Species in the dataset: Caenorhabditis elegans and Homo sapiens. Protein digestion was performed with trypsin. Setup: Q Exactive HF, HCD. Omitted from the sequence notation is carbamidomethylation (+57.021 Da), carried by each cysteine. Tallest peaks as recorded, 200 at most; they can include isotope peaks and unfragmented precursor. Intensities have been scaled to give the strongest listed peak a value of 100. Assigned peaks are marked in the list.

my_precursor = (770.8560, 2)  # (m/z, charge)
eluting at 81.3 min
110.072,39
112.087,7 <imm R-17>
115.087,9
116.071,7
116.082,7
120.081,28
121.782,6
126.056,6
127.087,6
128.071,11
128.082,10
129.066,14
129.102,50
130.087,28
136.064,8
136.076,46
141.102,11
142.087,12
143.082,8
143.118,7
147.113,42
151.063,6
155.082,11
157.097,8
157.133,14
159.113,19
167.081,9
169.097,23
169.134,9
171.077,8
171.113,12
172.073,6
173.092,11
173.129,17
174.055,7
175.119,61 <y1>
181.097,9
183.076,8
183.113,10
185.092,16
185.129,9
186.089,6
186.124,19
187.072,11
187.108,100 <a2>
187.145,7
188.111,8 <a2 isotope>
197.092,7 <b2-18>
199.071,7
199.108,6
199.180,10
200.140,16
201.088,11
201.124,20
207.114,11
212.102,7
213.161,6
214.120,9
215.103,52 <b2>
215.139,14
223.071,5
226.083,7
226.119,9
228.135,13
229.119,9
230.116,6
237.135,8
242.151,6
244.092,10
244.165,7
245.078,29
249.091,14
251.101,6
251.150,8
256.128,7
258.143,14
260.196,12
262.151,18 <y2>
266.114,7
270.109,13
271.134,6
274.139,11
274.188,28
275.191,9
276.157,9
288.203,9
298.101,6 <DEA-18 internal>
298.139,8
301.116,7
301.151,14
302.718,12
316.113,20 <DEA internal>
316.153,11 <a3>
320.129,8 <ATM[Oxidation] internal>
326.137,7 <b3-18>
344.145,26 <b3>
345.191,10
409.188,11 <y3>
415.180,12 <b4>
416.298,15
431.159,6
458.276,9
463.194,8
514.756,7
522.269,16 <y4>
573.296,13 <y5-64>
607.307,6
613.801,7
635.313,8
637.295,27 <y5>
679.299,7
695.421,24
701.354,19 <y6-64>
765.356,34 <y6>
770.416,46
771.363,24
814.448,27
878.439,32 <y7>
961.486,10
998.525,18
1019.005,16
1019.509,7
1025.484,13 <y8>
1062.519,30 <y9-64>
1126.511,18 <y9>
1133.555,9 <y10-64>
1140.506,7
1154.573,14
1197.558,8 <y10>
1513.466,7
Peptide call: VDEATM[Oxidation]LQDLM[Oxidation]SR
Certainty: near certain
Elemental formula: C61H105N17O25S2
Calculated monoisotopic mass: 1539.6909 Da
Mass error: +4.3 ppm
Matched intensity: 30%
Source protein: Myosin-11 (nmy-1, Q20641)
Neutral mass: 1539.697 Da